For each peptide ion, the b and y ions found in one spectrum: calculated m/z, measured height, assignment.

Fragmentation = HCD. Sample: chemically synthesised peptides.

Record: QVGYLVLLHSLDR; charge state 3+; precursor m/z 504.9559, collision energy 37
175.119 → 380 (y1)
228.134 → 60 (b2)
290.146 → 50 (y2)
314.164 → 510 (y5²⁺)
370.706 → 170 (y6²⁺)
403.230 → 60 (y3)
427.248 → 210 (y7²⁺)
476.782 → 160 (y8²⁺)
490.262 → 790 (y4)
533.324 → 100 (y9²⁺)
627.321 → 1000 (y5)
643.367 → 160 (y11²⁺)
740.405 → 620 (y6)
853.489 → 610 (y7)
952.557 → 230 (y8)
1065.641 → 70 (y9)

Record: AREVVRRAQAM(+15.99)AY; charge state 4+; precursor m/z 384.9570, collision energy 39
182.081 → 290 (y1)
228.146 → 50 (b2)
253.118 → 20 (y2)
289.847 → 70 (b7³⁺)
313.526 → 50 (b8³⁺)
356.217 → 1000 (b6²⁺)
357.188 → 80 (b3)
379.892 → 610 (b10³⁺)
428.903 → 220 (b11³⁺)
434.267 → 20 (b7²⁺)
456.257 → 90 (b4)
469.786 → 200 (b8²⁺)
533.815 → 200 (b9²⁺)
555.325 → 200 (b5)
569.334 → 190 (b10²⁺)
642.851 → 20 (b11²⁺)
711.426 → 20 (b6)

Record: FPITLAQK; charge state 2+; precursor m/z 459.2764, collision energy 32
147.113 → 220 (y1)
245.128 → 220 (b2)
275.171 → 120 (y2)
346.208 → 240 (y3)
358.213 → 20 (b3)
385.742 → 1000 (y7²⁺)
459.293 → 240 (y4)
560.340 → 1000 (y5)
572.344 → 20 (b5)
643.381 → 30 (b6)
673.424 → 650 (y6)
770.477 → 300 (y7)

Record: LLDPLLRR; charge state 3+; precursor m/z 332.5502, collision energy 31
175.119 → 190 (y1)
227.175 → 60 (b2)
279.198 → 20 (y4²⁺)
327.724 → 1000 (y5²⁺)
385.238 → 80 (y6²⁺)
411.266 → 20 (b7²⁺)
441.780 → 110 (y7²⁺)
444.304 → 30 (y3)
557.388 → 20 (y4)
654.441 → 20 (y5)

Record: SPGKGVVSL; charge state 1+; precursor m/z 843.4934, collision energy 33
185.092 → 250 (b2)
242.114 → 150 (b3)
370.208 → 530 (b4)
427.230 → 440 (b5)
526.298 → 1000 (b6)
602.387 → 160 (y6)
625.367 → 800 (b7)
659.409 → 90 (y7)
712.399 → 160 (b8)
756.461 → 170 (y8)

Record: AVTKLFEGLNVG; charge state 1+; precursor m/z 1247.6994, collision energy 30
171.113 → 110 (b2)
272.160 → 160 (b3)
289.151 → 40 (y3)
400.255 → 270 (b4)
513.340 → 1000 (b5)
660.408 → 510 (b6)
735.367 → 110 (y7)
789.451 → 770 (b7)
846.472 → 230 (b8)
959.556 → 500 (b9)
976.546 → 140 (y9)
1073.599 → 420 (b10)
1077.594 → 100 (y10)
1172.667 → 440 (b11)

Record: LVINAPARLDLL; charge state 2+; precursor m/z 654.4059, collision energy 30
132.102 → 40 (y1)
213.160 → 700 (b2)
245.186 → 50 (y2)
326.244 → 70 (b3)
399.248 → 80 (y7²⁺)
434.766 → 30 (y8²⁺)
440.287 → 50 (b4)
511.324 → 80 (b5)
532.317 → 20 (b10²⁺)
548.330 → 10 (y10²⁺)
629.398 → 20 (y5)
700.435 → 40 (y6)
797.488 → 1000 (y7)
868.525 → 350 (y8)
982.568 → 700 (y9)
1063.626 → 100 (b10)
1095.652 → 540 (y10)
1176.710 → 20 (b11)
1194.720 → 20 (y11)

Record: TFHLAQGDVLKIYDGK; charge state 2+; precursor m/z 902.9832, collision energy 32
147.113 → 100 (y1)
204.134 → 250 (y2)
249.123 → 20 (b2)
319.161 → 150 (y3)
386.182 → 1000 (b3)
482.225 → 270 (y4)
499.266 → 230 (b4)
570.303 → 170 (b5)
595.309 → 160 (y5)
653.854 → 20 (y12²⁺)
662.375 → 20 (b12²⁺)
698.362 → 100 (b6)
723.404 → 140 (y6)
743.906 → 20 (b13²⁺)
778.925 → 230 (y14²⁺)
836.488 → 50 (y7)
852.459 → 20 (y15²⁺)
870.410 → 90 (b8)
935.556 → 50 (y8)
969.479 → 120 (b9)
1082.563 → 120 (b10)
1107.604 → 140 (y10)
1210.658 → 60 (b11)
1235.663 → 100 (y11)
1306.700 → 350 (y12)
1323.742 → 30 (b12)
1419.784 → 130 (y13)
1601.832 → 30 (b14)

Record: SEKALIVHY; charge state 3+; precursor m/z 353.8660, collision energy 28
182.081 → 80 (y1)
217.082 → 100 (b2)
266.150 → 70 (y4²⁺)
319.140 → 1000 (y2)
345.177 → 100 (b3)
416.214 → 580 (b4)
418.208 → 720 (y3)
422.258 → 90 (y7²⁺)
486.779 → 30 (y8²⁺)
529.298 → 480 (b5)
531.293 → 410 (y4)
642.382 → 30 (b6)
644.377 → 90 (y5)
715.414 → 120 (y6)
741.451 → 20 (b7)

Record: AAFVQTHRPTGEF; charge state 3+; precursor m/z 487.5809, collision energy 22
143.081 → 190 (b2)
166.086 → 160 (y1)
290.150 → 20 (b3)
536.762 → 50 (y9²⁺)
550.251 → 10 (y5)
583.807 → 10 (b11²⁺)
586.296 → 190 (y10²⁺)
648.328 → 320 (b12²⁺)
659.831 → 1000 (y11²⁺)
695.349 → 220 (y12²⁺)